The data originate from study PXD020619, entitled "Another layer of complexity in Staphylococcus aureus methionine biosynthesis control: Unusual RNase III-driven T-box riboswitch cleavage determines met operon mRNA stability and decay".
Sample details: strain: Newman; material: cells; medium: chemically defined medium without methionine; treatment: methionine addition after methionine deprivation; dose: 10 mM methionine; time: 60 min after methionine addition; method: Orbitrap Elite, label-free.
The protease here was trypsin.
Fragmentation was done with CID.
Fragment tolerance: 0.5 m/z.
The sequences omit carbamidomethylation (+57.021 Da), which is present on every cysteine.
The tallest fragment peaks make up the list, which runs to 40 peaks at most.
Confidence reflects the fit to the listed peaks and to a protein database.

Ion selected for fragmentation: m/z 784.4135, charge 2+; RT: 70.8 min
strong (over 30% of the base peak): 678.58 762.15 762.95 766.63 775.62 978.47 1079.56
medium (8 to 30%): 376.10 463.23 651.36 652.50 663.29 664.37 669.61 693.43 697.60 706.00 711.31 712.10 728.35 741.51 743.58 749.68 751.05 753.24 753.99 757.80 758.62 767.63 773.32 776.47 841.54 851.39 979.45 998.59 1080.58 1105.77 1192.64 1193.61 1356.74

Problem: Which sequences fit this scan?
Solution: VLYITGEESLSQTK
Probability correct: 0.99

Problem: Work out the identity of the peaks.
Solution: {"376.10": "y3 or b3", "463.23": "y4", "663.29": "y6", "678.58": "y12++", "775.62": "p-H2O++", "978.47": "y9", "979.45": "y9 isotope", "1079.56": "y10", "1080.58": "y10 isotope", "1192.64": "y11 or b11"}

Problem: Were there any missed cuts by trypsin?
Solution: No.

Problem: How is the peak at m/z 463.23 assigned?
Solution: The signal at m/z 463.23 is annotated y4: the last 4 residues (SQTK), charge 1+.

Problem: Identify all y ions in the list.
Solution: y4, y6, y9, y10 and y12.

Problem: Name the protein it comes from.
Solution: DNA repair protein RadA (radA, A0A0H3K757), residues 118 to 131.